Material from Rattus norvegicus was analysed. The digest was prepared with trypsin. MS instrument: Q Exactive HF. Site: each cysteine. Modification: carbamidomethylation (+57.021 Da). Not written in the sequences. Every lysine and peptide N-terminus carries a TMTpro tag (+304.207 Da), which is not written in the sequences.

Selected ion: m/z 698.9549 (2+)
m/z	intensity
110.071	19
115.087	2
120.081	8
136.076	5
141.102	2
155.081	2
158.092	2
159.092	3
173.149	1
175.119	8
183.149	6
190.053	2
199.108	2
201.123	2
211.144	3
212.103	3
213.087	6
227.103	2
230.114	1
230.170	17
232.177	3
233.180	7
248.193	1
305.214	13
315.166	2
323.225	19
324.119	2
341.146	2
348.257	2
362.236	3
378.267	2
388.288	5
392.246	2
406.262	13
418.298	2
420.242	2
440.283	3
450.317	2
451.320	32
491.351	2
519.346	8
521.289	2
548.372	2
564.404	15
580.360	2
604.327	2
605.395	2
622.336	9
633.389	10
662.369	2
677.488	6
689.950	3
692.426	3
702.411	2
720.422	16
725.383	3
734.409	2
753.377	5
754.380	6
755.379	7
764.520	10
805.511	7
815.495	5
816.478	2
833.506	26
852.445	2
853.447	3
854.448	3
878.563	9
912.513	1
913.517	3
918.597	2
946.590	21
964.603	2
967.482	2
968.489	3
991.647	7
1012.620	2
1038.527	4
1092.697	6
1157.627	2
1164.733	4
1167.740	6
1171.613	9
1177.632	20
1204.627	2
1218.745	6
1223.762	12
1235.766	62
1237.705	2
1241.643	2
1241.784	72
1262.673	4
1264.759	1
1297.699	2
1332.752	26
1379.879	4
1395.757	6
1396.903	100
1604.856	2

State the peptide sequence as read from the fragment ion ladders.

The neutral mass is 1395.895 Da for the 2+ precursor at m/z 698.9549.

The y ions, taken from the C-terminus, build up from water plus a proton (19.018):
y1 451.320: +432.302 = K(+304.21)
y2 564.404: +113.084 = L/I
y3 677.488: +113.084 = L/I
y4 764.520: +87.032 = S
y5 878.563: +114.043 = N
y6 991.647: +113.084 = L/I
Gap between the last y ion and the whole peptide (MH+): 405.26 = T with the terminal +304.21

We read the b series from the N-terminus, starting from a proton (1.007):
b1 406.262: +405.255 = T with the terminal +304.21
b2 519.346: +113.084 = L/I
b3 633.389: +114.043 = N
b4 720.422: +87.033 = S
b5 833.506: +113.084 = L/I
b6 946.590: +113.084 = L/I
The whole peptide (MH+ - H2O) lies 432.30 above the last b ion, matching K(+304.21)

The assignment is TLNSLIK, and calculation gives its mass as 1395.895 Da. Note that the steps do not separate L from I.

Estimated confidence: probable
Alternatives: TINSLIK (unlikely)
Ions assigned (first sequence):
1396.903 → precursor
451.320 → y1
833.506 → b5
946.590 → b6
720.422 → b4
564.404 → y2
305.214 → tag ion
406.262 → b1
764.520 → y4
633.389 → b3
878.563 → y5
519.346 → b2
991.647 → y6
805.511 → a5
677.488 → y3
815.495 → b5-H2O
692.426 → a4
689.950 → precursor-H2O²⁺
378.267 → a1
918.597 → a6
702.411 → b4-H2O
605.395 → a3
491.351 → a2
816.478 → b5-NH3
315.166 → LNS internal